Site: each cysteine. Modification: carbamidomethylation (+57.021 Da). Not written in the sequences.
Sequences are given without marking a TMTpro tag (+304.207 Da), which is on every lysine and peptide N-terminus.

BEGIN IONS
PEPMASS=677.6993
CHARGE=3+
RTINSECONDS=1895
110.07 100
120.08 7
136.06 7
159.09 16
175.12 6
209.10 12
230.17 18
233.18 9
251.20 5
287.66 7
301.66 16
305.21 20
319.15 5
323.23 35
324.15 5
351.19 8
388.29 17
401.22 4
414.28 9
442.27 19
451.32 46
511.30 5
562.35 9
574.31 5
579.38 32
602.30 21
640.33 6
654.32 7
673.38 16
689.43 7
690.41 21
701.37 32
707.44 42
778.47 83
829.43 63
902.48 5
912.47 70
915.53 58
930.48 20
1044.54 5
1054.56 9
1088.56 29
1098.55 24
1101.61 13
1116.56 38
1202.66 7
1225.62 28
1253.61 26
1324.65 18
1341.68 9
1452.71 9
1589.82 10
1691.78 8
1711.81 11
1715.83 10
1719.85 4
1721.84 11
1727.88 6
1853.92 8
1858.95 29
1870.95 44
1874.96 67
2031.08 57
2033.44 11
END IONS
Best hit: HCVQTWHAQQK
Confidence: very high, 99%
PTMs: only the fixed ones
Chemical formula: C77[13C]14H141N23[15N]4O23S
Monoisotopic mass: 2030.0765 Da
Error: -0.2 ppm
Share of listed intensity explained: 73%
Bond coverage: 10 of 10
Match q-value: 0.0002
Observed mass: 2030.076 Da
Peaks accounted for: 110.07 (imm H); 159.09 (imm W); 209.10 (int(HA)); 301.66 (b2++); 305.21 (intact tag); 324.15 (int(WH)); 351.19 (b3++); 414.28 (a1); 442.27 (b1); 451.32 (y1); 562.35 (y2-NH3); 574.31 (a2); 579.38 (y2); 602.30 (b2); 654.32 (b8-NH3++); 673.38 (a3); 689.43 (y3-H2O); 690.41 (y3-NH3); 701.37 (b3); 707.44 (y3); 778.47 (y4); 829.43 (b4); 902.48 (a5); 912.47 (b5-H2O); 915.53 (y5); 930.48 (b5); 1088.56 (a6); 1098.55 (b6-H2O); 1101.61 (y6); 1116.56 (b6); 1202.66 (y7); 1225.62 (a7); 1253.61 (b7); 1324.65 (b8); 1452.71 (b9); 1589.82 (y10); 2031.08 (precursor)

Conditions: Sample species: Rattus norvegicus. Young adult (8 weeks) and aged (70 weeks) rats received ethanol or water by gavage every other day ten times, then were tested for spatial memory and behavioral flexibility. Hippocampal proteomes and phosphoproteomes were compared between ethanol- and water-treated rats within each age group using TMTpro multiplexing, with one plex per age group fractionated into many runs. The sample: material: hippocampus; time: young adult (8 weeks old at start); tmt mix: ethanol gavage and water gavage rats; fraction: 8. The enzyme used for digestion was trypsin. Measurements were performed with Q Exactive HF as the instrument.